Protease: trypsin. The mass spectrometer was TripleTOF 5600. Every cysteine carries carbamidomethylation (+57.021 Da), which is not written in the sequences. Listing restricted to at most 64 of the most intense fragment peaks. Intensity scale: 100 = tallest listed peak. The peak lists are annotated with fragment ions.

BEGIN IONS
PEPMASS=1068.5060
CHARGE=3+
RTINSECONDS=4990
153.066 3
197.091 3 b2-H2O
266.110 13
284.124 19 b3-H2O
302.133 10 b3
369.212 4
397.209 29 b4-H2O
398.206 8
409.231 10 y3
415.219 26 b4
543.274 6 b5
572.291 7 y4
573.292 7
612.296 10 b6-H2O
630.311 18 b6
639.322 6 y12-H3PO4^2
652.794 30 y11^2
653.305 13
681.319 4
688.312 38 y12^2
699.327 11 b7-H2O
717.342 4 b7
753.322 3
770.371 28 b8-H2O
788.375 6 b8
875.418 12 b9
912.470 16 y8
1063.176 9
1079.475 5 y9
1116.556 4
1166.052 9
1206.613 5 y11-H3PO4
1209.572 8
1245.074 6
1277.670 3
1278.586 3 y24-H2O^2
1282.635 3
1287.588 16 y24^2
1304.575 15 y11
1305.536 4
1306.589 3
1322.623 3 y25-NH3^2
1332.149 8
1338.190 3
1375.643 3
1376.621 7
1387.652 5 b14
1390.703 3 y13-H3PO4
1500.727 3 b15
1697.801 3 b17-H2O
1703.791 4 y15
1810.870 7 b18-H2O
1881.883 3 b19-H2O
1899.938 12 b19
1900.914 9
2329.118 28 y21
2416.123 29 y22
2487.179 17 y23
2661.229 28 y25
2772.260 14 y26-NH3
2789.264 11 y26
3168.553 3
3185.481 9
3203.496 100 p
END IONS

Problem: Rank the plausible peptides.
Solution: {"[Acetyl]-ATSLQSSASPESQALNTIAPQS[Phospho]PGSVYPHR": "firm"}

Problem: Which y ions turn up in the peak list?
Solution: y3, y4, y8, y9, y11, y12, y15, y21, y22, y23, y24, y25 and y26.

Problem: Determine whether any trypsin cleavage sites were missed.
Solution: No missed cleavages.

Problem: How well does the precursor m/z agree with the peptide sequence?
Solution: The m/z should be 1068.5050 in theory, so the error is +0.9 ppm.

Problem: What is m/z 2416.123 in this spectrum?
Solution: At m/z 2416.123 the ion is y22, which denotes the last 22 residues (SPESQALNTIAPQSPGSVYPHR), charge 1+.